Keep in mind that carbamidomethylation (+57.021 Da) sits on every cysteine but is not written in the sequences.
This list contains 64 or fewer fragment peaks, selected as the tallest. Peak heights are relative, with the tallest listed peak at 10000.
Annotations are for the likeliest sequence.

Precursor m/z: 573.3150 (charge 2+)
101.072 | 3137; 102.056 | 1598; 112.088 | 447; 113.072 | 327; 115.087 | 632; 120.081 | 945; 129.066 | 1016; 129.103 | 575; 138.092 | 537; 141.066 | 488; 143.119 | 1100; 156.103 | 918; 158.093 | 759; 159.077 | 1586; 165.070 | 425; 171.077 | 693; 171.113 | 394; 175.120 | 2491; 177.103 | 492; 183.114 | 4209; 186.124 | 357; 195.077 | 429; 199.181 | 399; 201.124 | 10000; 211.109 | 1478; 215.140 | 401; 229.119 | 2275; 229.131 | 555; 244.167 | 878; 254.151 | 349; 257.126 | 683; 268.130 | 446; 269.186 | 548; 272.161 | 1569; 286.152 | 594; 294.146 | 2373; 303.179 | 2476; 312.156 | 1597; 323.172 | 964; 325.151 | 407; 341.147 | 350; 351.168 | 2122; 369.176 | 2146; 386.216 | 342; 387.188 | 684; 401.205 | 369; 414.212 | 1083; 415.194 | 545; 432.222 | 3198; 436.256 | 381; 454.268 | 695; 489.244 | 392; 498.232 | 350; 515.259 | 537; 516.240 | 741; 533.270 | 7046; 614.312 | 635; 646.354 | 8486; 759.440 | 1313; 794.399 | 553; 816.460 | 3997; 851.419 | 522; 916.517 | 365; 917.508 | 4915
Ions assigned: 175.120 is y_1; 303.179 is y_3; 432.222 is y_4; 533.270 is y_5; 646.354 is y_6; 759.440 is y_7; 816.460 is y_8; 917.508 is y_9; 229.119 is b_2; 387.188 is b_4; 158.093 is y_1-NH3; 229.131 is y_2-NH3; 286.152 is y_3-NH3; 414.212 is y_4-H2O; 415.194 is y_4-NH3; 515.259 is y_5-H2O; 516.240 is y_5-NH3; 211.109 is b_2-H2O; 312.156 is b_3-H2O; 369.176 is b_4-H2O; 102.056 is a_1; 201.124 is a_2; 101.072 is int GA-CO; 129.066 is int GA; 141.066 is int TG-H2O; 143.119 is int GI-CO; 159.077 is int TG; 171.113 is int GI; 215.140 is int IT; 254.151 is int TGI-H2O; 272.161 is int TGI; 401.205 is int ITQ[Deamidated]G; 112.088 is immonium R-NH3
Possible peptides:
- EVTGIITQ[Deamidated]GAR, 0.99
Modified residues: deamidation on Q8; Formula: C48H84N14O18; Precursor error: +5.8 ppm; Bonds covered: 8 of 10; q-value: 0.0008; Protein: Lactadherin (MFGE8, Q08431); Species: Homo sapiens; Order not fixed by the main ion series: E1-V2, G9-A10

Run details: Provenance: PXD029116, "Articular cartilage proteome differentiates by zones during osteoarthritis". This one is from Homo sapiens. Sample details: material: articular cartilage; extract: deep zone. Proteins were proteolysed with trypsin. Run on Q Exactive.